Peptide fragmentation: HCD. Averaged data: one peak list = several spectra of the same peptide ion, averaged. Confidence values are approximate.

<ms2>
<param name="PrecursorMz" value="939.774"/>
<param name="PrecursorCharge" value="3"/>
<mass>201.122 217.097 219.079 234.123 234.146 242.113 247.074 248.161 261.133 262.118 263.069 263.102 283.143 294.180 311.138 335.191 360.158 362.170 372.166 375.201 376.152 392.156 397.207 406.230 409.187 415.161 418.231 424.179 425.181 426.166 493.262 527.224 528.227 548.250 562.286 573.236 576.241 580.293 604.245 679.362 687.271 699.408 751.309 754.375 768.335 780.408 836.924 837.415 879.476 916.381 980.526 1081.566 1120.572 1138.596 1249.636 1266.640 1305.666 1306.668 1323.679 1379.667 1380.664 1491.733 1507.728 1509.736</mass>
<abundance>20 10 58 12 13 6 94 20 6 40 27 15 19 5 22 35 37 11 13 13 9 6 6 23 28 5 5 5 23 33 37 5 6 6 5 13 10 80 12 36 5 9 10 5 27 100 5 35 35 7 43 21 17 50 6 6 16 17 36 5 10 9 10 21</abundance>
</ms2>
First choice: DMIFNFYFDVW(ox)GQGTTVTVSSASTK
Match confidence: 0.99
Alternative assignments: none close
Monoisotopic mass: 2816.3003 Da
Explained intensity: 81%
Residues whose order the peaks leave open: D1-M2, F4-F6, Y7-W11, T24-K25
Peak identities: int(TV) at 201.122 | a2 at 219.079 | int(FN-CO) at 234.123 | b2 at 247.074 | y2 at 248.161 | int(FN) at 262.118 | int(FD) at 263.102 | int(FY-CO) at 283.143 | int(FY) at 311.138 | y3 at 335.191 | b3 at 360.158 | int(FDV) at 362.170 | int(IFN) at 375.201 | y4 at 406.230 | int(FNF) at 409.187 | int(NFY) at 425.181 | int(YFD) at 426.166 | y5 at 493.262 | y6-H2O at 562.286 | int(FYFD) at 573.236 | y6 at 580.293 | b5-NH3 at 604.245 | y7 at 679.362 | b6-NH3 at 751.309 | y15-H2O++ at 754.375 | b6 at 768.335 | y8 at 780.408 | y9 at 879.476 | y10 at 980.526 | y11 at 1081.566 | y12-H2O at 1120.572 | y12 at 1138.596 | y13-NH3 at 1249.636 | y13 at 1266.640 | y14-H2O at 1305.666 | y14-H2O M+1 at 1306.668 | y14 at 1323.679 | y15-H2O at 1507.728